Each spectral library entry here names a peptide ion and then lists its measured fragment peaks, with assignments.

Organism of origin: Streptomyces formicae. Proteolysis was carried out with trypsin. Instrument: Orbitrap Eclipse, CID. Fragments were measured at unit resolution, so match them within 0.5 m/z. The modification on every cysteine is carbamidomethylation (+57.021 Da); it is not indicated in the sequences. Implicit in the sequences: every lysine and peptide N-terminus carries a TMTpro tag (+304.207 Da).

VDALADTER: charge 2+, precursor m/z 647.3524
(288.1,9)
(323.2,11)
(404.3,11) (b1)
(405.2,63) (y3)
(451.3,10)
(519.3,41) (b2)
(520.3,8)
(526.3,40)
(530.3,12)
(531.0,13)
(551.7,7)
(565.3,25)
(566.3,9)
(573.1,7)
(574.0,8)
(580.9,11)
(581.5,10)
(582.0,7)
(586.8,12)
(589.3,10)
(590.4,9) (b3)
(594.9,7)
(611.8,11)
(612.3,21)
(612.7,14)
(620.8,11)
(621.2,19)
(625.3,18)
(629.3,30)
(629.7,7)
(630.5,22)
(631.0,8)
(632.2,8)
(632.9,10)
(633.4,8)
(638.4,42) (prec-18^2+)
(680.5,14)
(687.9,22)
(688.4,22)
(703.5,9) (b4)
(749.4,8)
(774.5,12) (b5)
(775.4,47) (y7)
(808.9,13)
(809.4,8)
(834.3,7)
(889.6,100) (b6)
(890.4,63) (y8)
(891.0,28)
(891.5,35)
(892.0,28)
(892.5,41)
(892.9,30)
(893.5,23)
(977.4,12)
(1064.4,7)
(1119.6,26) (b8)
(1133.6,17)
(1134.6,10)
(1135.5,13)
(1136.6,31)
(1137.6,41)
(1138.6,51)
(1139.6,24)
Confidence in the match: secure, 99%

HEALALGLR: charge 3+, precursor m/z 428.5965
(157.1,3) (y1-18)
(207.7,6)
(214.1,4)
(215.2,3)
(221.6,7)
(272.2,5)
(286.1,33) (b2^2+)
(286.5,4)
(288.4,3) (y2)
(307.5,4)
(321.1,5)
(321.7,100) (y6^2+ or b3^2+)
(322.2,20)
(345.2,36) (y3)
(346.3,3)
(357.2,3) (y7^2+)
(362.2,5)
(363.0,4)
(364.2,21)
(364.8,5)
(367.0,5)
(367.5,4)
(368.2,4)
(378.2,75) (b4^2+)
(378.7,15)
(379.7,4)
(380.6,3)
(381.1,4)
(399.8,4)
(402.1,3)
(410.9,3)
(412.9,3)
(413.3,3)
(413.7,69) (b5^2+)
(414.2,21)
(414.6,3)
(416.7,7)
(419.7,5)
(422.5,13)
(422.8,11) (prec-18^3+)
(442.2,17) (b1)
(451.4,5)
(456.3,3)
(458.3,40) (y4)
(459.2,4) (y4 iso1)
(470.2,12) (b6^2+)
(498.7,8) (b7^2+)
(512.3,3)
(520.8,3)
(521.3,14)
(521.9,5)
(522.4,5)
(523.3,3)
(528.9,3)
(529.3,47) (y5)
(530.4,13) (y5 iso1)
(550.7,5)
(571.2,5) (b2)
(581.3,3)
(642.5,43) (y6)
(643.2,7)
(713.5,10) (y7)
(714.4,3) (y7 iso1)
(842.5,4) (y8)
Confidence in the match: secure, 99%

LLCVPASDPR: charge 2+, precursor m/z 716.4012
(272.2,39) (y2)
(273.2,1)
(418.3,2) (b1)
(508.2,2)
(508.8,1)
(531.4,1) (b2)
(643.0,2)
(643.5,1)
(656.6,1)
(681.5,2)
(691.4,1)
(700.3,2)
(700.7,3)
(707.3,1)
(779.5,1)
(790.6,6) (b4)
(901.4,1)
(924.4,2)
(994.5,1)
(996.5,2) (y9-18)
(1014.5,3) (y9)
(1160.2,3)
(1160.6,100) (b8)
(1161.6,12) (b8 iso1)
(1271.4,1)
(1274.6,1)
(1275.6,1)
Confidence in the match: secure, 99%

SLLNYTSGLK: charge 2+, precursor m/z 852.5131
(392.2,16) (b1)
(450.4,8)
(451.3,48) (y1)
(487.3,11) (b2-18)
(505.4,13) (b2)
(564.3,13) (y2)
(618.4,47) (b3)
(619.3,8) (b3 iso1)
(621.4,43) (y3)
(664.4,11)
(670.8,8)
(671.4,8)
(705.4,9)
(708.4,49) (y4)
(731.7,9)
(732.6,36) (b4)
(779.0,12)
(786.9,11)
(791.8,19)
(799.9,10)
(800.5,10)
(803.5,11)
(804.1,8)
(809.6,66) (y5)
(812.6,17)
(816.8,11)
(817.2,10)
(817.7,22)
(824.5,14)
(829.8,15)
(830.4,17)
(834.4,13)
(834.9,32)
(843.5,32)
(843.9,51) (prec-18^2+)
(844.7,9)
(867.4,9)
(895.5,53) (b5)
(972.5,44) (y6)
(996.6,35) (b6)
(1083.6,41) (b7)
(1086.6,75) (y7)
(1087.7,9) (y7 iso1)
(1140.6,36) (b8)
(1199.6,31) (y8)
(1225.7,12) (a9)
(1251.6,8)
(1253.7,72) (b9)
(1254.6,12) (b9 iso1)
(1312.8,29) (y9)
(1399.8,10)
(1471.9,14)
(1473.0,9)
(1474.8,29)
(1525.8,9)
(1542.8,37)
(1543.6,9)
(1543.9,100)
(1544.8,39)
(1545.8,20)
(1546.9,92)
(1547.9,63)
(1548.9,90)
(1549.9,29)
Confidence in the match: secure, 99%